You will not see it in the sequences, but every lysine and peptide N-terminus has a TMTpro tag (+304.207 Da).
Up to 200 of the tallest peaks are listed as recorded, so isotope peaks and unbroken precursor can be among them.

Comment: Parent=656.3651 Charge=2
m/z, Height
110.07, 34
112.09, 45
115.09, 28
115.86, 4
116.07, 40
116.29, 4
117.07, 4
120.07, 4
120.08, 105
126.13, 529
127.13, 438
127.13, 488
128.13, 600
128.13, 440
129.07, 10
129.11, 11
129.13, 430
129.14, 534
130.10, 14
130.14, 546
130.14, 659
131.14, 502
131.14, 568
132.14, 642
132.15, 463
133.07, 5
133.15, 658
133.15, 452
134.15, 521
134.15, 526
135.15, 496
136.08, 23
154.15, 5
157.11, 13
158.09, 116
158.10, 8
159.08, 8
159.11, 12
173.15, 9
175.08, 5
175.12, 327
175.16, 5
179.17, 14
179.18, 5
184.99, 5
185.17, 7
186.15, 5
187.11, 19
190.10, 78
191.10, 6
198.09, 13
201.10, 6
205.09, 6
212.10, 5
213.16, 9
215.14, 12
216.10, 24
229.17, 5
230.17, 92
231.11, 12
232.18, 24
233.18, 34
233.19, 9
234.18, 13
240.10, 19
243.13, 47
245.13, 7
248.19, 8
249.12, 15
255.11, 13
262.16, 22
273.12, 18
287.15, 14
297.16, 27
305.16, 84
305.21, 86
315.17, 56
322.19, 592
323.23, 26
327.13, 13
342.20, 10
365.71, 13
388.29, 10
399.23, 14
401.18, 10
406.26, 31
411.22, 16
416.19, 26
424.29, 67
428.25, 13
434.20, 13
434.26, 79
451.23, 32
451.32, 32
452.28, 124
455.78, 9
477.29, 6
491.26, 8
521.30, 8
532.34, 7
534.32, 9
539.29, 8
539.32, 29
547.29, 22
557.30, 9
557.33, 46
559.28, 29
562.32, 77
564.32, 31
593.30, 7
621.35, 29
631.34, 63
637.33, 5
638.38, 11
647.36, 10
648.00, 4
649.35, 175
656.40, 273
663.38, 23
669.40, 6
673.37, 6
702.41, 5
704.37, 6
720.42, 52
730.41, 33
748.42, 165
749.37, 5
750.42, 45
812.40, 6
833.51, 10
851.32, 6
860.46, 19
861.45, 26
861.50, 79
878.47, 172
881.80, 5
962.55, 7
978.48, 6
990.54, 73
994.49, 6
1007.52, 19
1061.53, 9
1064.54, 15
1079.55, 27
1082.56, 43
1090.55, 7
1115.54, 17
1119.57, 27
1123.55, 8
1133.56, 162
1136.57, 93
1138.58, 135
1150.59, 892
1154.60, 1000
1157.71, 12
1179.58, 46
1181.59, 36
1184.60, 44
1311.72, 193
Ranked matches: {"EQSVLEFR": "confident"}
Mods: only the fixed ones | Chemical formula: C52[13C]7H95N13[15N]2O18 | Monoisotopic mass: 1310.7155 Da | Precursor mass error: +0.1 ppm | Matched intensity: 75% | Bonds covered: 7 of 7 | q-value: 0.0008 | Taxon: Homo sapiens | Residues whose order the peaks leave open: none
Annotation: 175.12 [y1+]; 322.19 [y2+]; 451.23 [y3+]; 564.32 [y4+]; 663.38 [y5+]; 750.42 [y6+]; 878.47 [y7+]; 434.26 [b1+]; 562.32 [b2+]; 649.35 [b3+]; 748.42 [b4+]; 861.50 [b5+]; 990.54 [b6+]; 157.11 [y1-H2O+]; 158.09 [y1-NH3+]; 305.16 [y2-NH3+]; 434.20 [y3-NH3+]; 547.29 [y4-NH3+]; 860.46 [y7-H2O+]; 861.45 [y7-NH3+]; 631.34 [b3-H2O+]; 730.41 [b4-H2O+]; 406.26 [a1+]; 534.32 [a2+]; 621.35 [a3+]; 720.42 [a4+]; 833.51 [a5+]; 962.55 [a6+]; 647.36 [precursor-H2O++]; 1311.72 [precursor+]; 297.16 [int QSV-H2O]; 315.17 [int QSV]; 342.20 [int VLE]; 428.25 [int QSVL]; 112.09 [immonium R-NH3]; 120.08 [immonium F]; 129.11 [immonium R]; 305.21 [whole tag]; 126.13 [reporter ion]; 127.13 [reporter ion]; 127.13 [reporter ion]; 128.13 [reporter ion]; 128.13 [reporter ion]; 129.13 [reporter ion]; 129.14 [reporter ion]; 130.14 [reporter ion]; 130.14 [reporter ion]; 131.14 [reporter ion]; 131.14 [reporter ion]; 132.14 [reporter ion]; 132.15 [reporter ion]; 133.15 [reporter ion]; 133.15 [reporter ion]; 134.15 [reporter ion]; 134.15 [reporter ion]; 135.15 [reporter ion]

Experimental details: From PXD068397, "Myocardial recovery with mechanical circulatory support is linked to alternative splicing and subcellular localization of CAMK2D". The sample comes from Homo sapiens. The study seeks molecular signatures of myocardial recovery (reverse remodeling) after left ventricular assist device support in heart failure. Paired pre- and post-LVAD myocardial samples from responders and non-responders, plus non-failing control hearts, were profiled by RNA-seq and TMT proteomics and phosphoproteomics, with follow-up in rodent cardiomyocytes and engineered heart tissues. Digested with trypsin. The data come from Q Exactive HF-X. Where isotope peaks gave a fragment's charge, it was converted to its singly charged m/z.